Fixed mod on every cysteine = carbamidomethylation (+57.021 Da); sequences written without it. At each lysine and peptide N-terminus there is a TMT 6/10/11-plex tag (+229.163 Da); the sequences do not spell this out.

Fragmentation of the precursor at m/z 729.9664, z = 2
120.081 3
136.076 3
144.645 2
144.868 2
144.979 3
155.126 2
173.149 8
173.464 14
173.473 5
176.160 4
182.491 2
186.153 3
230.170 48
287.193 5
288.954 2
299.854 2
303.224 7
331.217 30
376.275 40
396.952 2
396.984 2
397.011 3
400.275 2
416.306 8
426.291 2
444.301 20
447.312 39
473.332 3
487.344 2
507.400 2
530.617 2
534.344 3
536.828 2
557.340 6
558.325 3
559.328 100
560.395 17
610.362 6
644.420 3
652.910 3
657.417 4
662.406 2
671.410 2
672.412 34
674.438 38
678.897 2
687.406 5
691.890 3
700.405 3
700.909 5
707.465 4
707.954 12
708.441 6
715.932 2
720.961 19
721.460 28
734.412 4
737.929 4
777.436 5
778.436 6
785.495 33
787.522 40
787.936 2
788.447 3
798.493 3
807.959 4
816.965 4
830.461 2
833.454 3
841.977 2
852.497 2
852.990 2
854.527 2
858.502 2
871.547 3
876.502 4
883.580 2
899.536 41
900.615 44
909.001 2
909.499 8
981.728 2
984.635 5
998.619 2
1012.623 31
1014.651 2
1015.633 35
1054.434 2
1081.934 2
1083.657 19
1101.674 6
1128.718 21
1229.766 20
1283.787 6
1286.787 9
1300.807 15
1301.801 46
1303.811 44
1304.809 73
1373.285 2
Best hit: TIDILNIAK (very high, 99%)
Modifications: only the fixed ones | Precursor error: -2.8 ppm | Intensity explained: 58% | Bonds covered: 8 of 8 | Protein match: Pyruvate carboxylase (CTHT_0073000, G0SHQ5) | Residues: 596-604
What each peak is: 376.275 (y1+) | 447.312 (y2+) | 560.395 (y3+) | 674.438 (y4+) | 787.522 (y5+) | 1015.633 (y7+) | 1128.718 (y8+) | 331.217 (b1+) | 444.301 (b2+) | 559.328 (b3+) | 672.412 (b4+) | 785.495 (b5+) | 899.536 (b6+) | 1012.623 (b7+) | 1083.657 (b8+) | 657.417 (y4-NH3+) | 883.580 (y6-NH3+) | 426.291 (b2-H2O+) | 303.224 (a1+) | 416.306 (a2+) | 644.420 (a4+) | 871.547 (a6+) | 720.961 (p-H2O++) | 721.460 (p-NH3++) | 230.170 (cleaved tag)

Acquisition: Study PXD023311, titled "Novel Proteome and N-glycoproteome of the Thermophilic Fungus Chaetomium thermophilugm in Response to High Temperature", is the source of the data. Species sampled: Thermochaetoides thermophila. Recorded for this sample: strain: CGMCC 3.17990; material: mycelium; medium: CCM medium; time: 3 days growth; temperature: 30, 50 and 55 °C mixed in one TMT set; fraction: 1. The peptides result from digestion with trypsin. The instrument was Q Exactive Plus, and the fragmentation method was HCD.